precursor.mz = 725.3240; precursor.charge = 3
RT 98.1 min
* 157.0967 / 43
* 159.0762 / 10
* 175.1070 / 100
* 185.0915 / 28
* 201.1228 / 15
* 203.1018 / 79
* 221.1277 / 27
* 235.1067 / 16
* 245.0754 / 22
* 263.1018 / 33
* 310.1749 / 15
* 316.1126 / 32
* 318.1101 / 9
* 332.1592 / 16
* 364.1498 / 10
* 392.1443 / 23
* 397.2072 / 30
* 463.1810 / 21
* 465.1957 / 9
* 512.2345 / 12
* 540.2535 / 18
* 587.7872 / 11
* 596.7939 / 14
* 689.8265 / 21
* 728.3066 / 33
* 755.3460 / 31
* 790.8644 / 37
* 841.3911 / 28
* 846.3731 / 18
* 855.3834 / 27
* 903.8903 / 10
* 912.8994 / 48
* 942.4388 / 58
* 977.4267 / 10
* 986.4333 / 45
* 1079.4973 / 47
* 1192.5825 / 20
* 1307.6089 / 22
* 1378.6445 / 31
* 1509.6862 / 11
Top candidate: TTFDEAMADLHTLSEDSYK
Assignment confidence: almost certain
PTMs: none
Theoretical neutral mass: 2172.9521 Da
Mass error: -0.9 ppm
Explained intensity: 93%
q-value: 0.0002
Species: Homo sapiens
Order not shown by the fragments: S14-E15, Y18-K19
Labelled peaks: a2 at 175.1070; b2-H2O at 185.0915; internal LS at 201.1228; b2 at 203.1018; internal FD-CO at 235.1067; internal DE at 245.0754; internal FD at 263.1018; y2 at 310.1749; internal DEA at 316.1126; internal MAD at 318.1101; b3-H2O at 332.1592; internal TFD at 364.1498; internal FDE at 392.1443; y3 at 397.2072; internal FDEA at 463.1810; b4 at 465.1957; y4 at 512.2345; y9^2 at 540.2535; y10-H2O^2 at 587.7872; y10^2 at 596.7939; y12^2 at 689.8265; y6 at 728.3066; y13^2 at 755.3460; y14^2 at 790.8644; y7 at 841.3911; y15-H2O^2 at 846.3731; y15^2 at 855.3834; y16-H2O^2 at 903.8903; y16^2 at 912.8994; y8 at 942.4388; y17-H2O^2 at 977.4267; y17^2 at 986.4333; y9 at 1079.4973; y10 at 1192.5825; y11 at 1307.6089; y12 at 1378.6445; y13 at 1509.6862

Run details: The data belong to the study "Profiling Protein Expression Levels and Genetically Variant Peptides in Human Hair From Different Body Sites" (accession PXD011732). Taxonomy: Homo sapiens. The peptides come from proteins digested with trypsin. The spectra come from Q Exactive, and fragmentation was by HCD.